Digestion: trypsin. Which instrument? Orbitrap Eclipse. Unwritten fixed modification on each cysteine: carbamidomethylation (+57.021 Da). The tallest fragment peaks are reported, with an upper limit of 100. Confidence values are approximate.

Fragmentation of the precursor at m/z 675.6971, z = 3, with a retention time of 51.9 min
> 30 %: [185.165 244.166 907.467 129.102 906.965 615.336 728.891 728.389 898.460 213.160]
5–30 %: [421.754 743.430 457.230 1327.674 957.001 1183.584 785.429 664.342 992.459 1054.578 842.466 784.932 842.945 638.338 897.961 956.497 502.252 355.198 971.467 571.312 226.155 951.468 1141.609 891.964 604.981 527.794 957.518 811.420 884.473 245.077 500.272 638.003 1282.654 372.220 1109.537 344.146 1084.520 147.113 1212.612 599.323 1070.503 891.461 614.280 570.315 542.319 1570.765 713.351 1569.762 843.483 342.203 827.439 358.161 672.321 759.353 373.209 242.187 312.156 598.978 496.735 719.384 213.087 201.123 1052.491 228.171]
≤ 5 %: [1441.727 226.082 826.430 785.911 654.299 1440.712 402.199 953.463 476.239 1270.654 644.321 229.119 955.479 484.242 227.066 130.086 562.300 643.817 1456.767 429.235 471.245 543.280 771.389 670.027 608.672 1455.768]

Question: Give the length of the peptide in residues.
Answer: A total of 18 residues.

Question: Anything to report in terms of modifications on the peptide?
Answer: No, none to report.

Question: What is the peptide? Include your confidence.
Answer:
#1 LVEDIKGESPDVKIEEPK	confident, 99%

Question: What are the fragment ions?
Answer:
y1-H2O 129.102
y1-NH3 130.086
y1 147.113
a2 185.165
int VE-CO 201.123
int PD 213.087
b2 213.160
y2-H2O 226.155
int ED-H2O 227.066
int VK 228.171
int VE 229.119
int IK 242.187
y2 244.166
int ED 245.077
int PDV 312.156
b3 342.203
int VED 344.146
y3-H2O 355.198
int EDI 358.161
y6^2 372.220
y3 373.209
int KGES 402.199
y7^2 421.754
a4 429.235
b4 457.230
y4-H2O 484.242
int KIEE 500.272
y4 502.252
y9^2 527.794
a5 542.319
y10-H2O^2 562.300
b5 570.315
y10^2 571.312
y16^3 604.981
y5 615.336
y17^3 638.003
y17^3+i 638.338
y12^2 664.342
prec-NH3^3 670.027
y13-H2O^2 719.384
y13^2 728.389
y13^2+i 728.891
y6 743.430
y14^2 784.932
y14^2+i 785.429
b8 884.473
b16^2 891.461
b16^2+i 891.964
y16-H2O^2 897.961
y16-NH3^2 898.460
y16^2 906.965
y16^2+i 907.467
y17^2 956.497
y17^2+i 957.001
y8 957.518
y9 1054.578
y10 1141.609
b11 1183.584
y11 1270.654
b12 1282.654
y12 1327.674
y13 1455.768
y13+i 1456.767